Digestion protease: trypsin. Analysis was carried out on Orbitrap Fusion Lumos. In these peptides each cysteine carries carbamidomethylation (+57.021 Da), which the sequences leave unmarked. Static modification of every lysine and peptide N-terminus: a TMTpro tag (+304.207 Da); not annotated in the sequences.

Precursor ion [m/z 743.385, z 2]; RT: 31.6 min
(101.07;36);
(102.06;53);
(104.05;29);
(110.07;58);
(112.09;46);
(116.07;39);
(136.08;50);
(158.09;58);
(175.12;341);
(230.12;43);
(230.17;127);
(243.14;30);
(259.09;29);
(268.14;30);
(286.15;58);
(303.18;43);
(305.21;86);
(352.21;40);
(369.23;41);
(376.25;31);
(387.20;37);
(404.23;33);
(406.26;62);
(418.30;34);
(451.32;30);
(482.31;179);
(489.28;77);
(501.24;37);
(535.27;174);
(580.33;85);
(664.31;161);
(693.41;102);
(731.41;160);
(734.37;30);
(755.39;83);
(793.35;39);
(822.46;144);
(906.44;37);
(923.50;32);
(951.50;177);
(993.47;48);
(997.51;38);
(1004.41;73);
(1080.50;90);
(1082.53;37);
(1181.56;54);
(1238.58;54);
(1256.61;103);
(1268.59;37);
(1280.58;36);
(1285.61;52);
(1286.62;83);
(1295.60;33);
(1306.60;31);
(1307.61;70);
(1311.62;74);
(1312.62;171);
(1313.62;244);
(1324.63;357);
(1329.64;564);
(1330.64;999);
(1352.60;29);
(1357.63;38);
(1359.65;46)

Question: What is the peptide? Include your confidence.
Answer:
  TSSLEEMTQR	99%

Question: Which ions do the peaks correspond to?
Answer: 175.12 is y1 | 951.50 is b6 | 535.27 is y4 | 664.31 is y5 | 822.46 is b5 | 693.41 is b4 | 1080.50 is y9 | 305.21 is cleaved tag | 580.33 is b3 | 406.26 is b1 | 158.09 is y1-NH3 | 286.15 is y2-NH3 | 102.06 is imm. E | 993.47 is y8 | 112.09 is imm. R-NH3 | 303.18 is y2 | 793.35 is y6 | 387.20 is y3-NH3 | 906.44 is y7 | 1082.53 is b7 | 101.07 is imm. Q | 404.23 is y3 | 923.50 is a6 | 734.37 is prec-H2O++ | 104.05 is imm. M

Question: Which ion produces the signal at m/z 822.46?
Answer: Ion b5 is the peak at m/z 822.46: the first 5 residues (TSSLE), charge 1+.

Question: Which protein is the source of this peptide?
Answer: Microtubule-actin cross-linking factor 1, isoforms 1/2/3/4 (Macf1, Q9QXZ0), residues 4966 to 4975.